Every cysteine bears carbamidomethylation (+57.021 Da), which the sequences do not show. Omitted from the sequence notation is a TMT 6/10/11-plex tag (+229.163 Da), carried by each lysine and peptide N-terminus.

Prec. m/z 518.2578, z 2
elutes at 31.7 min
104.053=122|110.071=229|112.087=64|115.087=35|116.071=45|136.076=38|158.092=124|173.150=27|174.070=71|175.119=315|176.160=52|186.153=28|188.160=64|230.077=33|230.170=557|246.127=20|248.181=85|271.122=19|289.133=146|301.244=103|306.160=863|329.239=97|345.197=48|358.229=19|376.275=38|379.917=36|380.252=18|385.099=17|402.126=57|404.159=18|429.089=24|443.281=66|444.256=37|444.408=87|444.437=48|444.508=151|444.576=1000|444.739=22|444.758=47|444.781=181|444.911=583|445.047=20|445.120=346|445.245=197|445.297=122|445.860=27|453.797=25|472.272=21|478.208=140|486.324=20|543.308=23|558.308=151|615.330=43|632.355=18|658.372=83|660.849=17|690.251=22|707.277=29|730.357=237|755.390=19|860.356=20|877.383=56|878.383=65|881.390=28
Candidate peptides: {"VNDGDMR": 0.99}
Modifications: only the fixed ones; Elemental formula: C38[13C]4H71N12[15N]O15S; Explained intensity: 43%; Cleavages seen: 6 of 6; Peptide ends: one end was not made by the enzyme; Stretches of unproven order: none
Explained peaks: 104.053 = immonium M | 112.087 = immonium R-NH3 | 158.092 = y1-NH3 | 175.119 = y1 | 230.170 = tag ion | 289.133 = y2-NH3 | 301.244 = a1 | 306.160 = y2 | 329.239 = b1 | 402.126 = internal-NDGD | 404.159 = y3-NH3 | 443.281 = b2 | 478.208 = y4 | 558.308 = b3 | 615.330 = b4 | 690.251 = y6-NH3 | 707.277 = y6 | 730.357 = b5

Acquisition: Sampled organism(s): Homo sapiens. The study sought seminal plasma proteome signatures of infertile men grouped by semen parameters (normozoospermic, asthenozoospermic, oligozoospermic, azoospermic; 4 each). It used TMT 10-plex quantification in two multiplex pools, each with 8 patient samples plus a pooled internal control, and analysed stable-protein pairs. The single deposited run is one multiplexed pool mixing several patient groups. Sample details: material: seminal plasma. Protein digestion was performed with trypsin. Fragmentation: HCD; instrument: LTQ Orbitrap Velos.